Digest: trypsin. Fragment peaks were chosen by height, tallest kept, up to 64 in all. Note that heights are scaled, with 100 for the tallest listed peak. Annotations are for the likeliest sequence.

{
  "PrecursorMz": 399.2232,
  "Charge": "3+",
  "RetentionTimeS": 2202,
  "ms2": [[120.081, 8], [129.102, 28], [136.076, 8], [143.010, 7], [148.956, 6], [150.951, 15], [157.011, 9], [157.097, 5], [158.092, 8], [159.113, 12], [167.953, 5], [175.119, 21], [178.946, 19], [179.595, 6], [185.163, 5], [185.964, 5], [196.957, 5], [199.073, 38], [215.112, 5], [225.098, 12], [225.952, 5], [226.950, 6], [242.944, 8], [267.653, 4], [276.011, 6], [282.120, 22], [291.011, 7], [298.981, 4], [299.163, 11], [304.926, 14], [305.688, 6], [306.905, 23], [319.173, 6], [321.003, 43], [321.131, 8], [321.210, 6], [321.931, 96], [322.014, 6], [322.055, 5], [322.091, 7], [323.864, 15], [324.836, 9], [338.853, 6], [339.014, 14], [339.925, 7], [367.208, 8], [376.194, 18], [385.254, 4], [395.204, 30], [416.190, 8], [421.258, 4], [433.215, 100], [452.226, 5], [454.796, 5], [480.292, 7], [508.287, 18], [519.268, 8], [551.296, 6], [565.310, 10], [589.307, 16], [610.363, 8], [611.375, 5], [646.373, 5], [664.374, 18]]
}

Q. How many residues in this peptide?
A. 13 residues in total.

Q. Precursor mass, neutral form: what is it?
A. Multiplying (m/z − 1.00728) by 3 gives a neutral mass of 1194.648 Da.

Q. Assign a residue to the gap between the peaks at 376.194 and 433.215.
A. The separation is 57.021, consistent with glycine (G) at residue mass 57.021.

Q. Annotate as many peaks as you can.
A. 175.12 = y1+; 319.17 = y3+; 376.19 = y4+; 433.22 = y5+; 589.31 = y7+; 225.10 = b2+; 282.12 = b3+; 395.20 = b4+; 508.29 = b5+; 664.37 = b7+; 158.09 = y1-NH3+; 215.11 = y2-NH3+; 179.60 = y4-H2O++; 416.19 = y5-NH3+; 646.37 = b7-H2O+; 367.21 = a4+; 480.29 = a5+; 421.26 = internal-HGLL

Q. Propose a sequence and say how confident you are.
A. SHGLLVGVGGSGR (0.99)

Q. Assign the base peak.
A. m/z 433.215 is due to y5+, that is, the last 5 residues (GGSGR), charge 1+.